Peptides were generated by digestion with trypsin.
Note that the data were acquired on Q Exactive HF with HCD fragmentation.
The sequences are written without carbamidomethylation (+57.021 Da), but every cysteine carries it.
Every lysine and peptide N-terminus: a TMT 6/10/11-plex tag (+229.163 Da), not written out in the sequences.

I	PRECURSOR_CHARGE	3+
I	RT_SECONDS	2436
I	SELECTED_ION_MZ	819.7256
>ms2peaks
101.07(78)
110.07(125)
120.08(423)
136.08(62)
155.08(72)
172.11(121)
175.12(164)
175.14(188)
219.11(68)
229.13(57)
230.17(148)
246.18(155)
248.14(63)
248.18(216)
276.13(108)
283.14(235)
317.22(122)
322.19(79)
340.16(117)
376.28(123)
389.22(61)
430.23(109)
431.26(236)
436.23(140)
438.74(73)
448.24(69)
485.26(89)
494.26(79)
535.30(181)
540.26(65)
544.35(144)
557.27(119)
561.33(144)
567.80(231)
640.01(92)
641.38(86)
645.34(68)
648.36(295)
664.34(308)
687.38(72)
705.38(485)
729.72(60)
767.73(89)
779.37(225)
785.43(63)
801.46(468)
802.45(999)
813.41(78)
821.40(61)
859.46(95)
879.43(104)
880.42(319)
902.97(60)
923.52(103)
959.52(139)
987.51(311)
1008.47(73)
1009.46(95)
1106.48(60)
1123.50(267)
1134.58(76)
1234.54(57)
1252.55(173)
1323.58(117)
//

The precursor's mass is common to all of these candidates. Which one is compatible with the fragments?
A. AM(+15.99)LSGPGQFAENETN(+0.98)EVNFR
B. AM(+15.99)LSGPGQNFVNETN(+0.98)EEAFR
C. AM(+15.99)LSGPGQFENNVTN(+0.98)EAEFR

Candidate A: AM(+15.99)LSGPGQFAENETN(+0.98)EVNFR. Matches among the b and y ions: 18 for A, 8 for B and 10 for C.

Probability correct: 98%
Ion assignments:
ion	m/z
Q immonium	101.07
F immonium	120.08
internal GP	155.08
y1	175.12
internal FA	219.11
tag ion	230.17
internal QF-CO	248.14
internal QF	276.13
internal PGQ	283.14
y2	322.19
internal GPGQ	340.16
b2-H2O	430.23
y3	436.23
b2	448.24
y4	535.30
b3	561.33
b5-CH4SO	641.38
b4	648.36
y5	664.34
b5	705.38
y6	779.37
b7	859.46
y7	880.42
b8-CH4SO	923.52
a8	959.52
b8	987.51
y8	1009.46
y9-NH3	1106.48
y9	1123.50
b9	1134.58
y10-H2O	1234.54
y10	1252.55
y11	1323.58